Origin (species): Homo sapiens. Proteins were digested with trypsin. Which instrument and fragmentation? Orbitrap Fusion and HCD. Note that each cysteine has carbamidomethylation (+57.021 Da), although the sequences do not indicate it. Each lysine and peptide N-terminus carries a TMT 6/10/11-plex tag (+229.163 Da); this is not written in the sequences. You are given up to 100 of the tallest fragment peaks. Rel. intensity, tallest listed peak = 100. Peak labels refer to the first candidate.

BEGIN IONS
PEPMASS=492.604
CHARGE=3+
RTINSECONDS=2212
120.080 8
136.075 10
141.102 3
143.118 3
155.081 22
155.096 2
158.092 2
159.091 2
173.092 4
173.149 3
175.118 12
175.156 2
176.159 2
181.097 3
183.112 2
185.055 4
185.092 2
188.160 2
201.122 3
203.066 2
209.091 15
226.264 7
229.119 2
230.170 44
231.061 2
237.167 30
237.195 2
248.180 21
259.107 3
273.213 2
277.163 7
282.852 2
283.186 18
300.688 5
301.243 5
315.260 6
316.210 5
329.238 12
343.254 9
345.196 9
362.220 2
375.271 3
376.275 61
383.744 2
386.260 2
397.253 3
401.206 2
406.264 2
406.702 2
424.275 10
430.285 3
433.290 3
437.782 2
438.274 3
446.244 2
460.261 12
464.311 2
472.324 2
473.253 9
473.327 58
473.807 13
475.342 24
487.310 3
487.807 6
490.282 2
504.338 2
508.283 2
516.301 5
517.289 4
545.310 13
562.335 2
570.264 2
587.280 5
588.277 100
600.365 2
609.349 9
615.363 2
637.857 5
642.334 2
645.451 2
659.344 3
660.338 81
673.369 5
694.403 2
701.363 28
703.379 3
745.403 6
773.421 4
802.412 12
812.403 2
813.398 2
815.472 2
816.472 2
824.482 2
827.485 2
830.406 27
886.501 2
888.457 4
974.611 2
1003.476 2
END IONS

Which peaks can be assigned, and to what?
660.338 [b4], 376.275 [y1], 473.327 [y2], 230.170 [whole tag], 237.167 [y2^2], 545.310 [b3], 343.254 [b1], 315.260 [a1], 773.421 [b5], 430.285 [b2], 703.379 [y4], 642.334 [b4-18], 1003.476 [b7]

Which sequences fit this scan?
ISDDIDDPK
Estimated probability: 99%
Also possible: none

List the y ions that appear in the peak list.
y1, y2 and y4.

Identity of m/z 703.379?
m/z 703.379: y4, the last 4 residues (DDPK), charge 1+.

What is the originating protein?
Protein IMPACT (IMPACT, Q9P2X3), residues 41 to 49.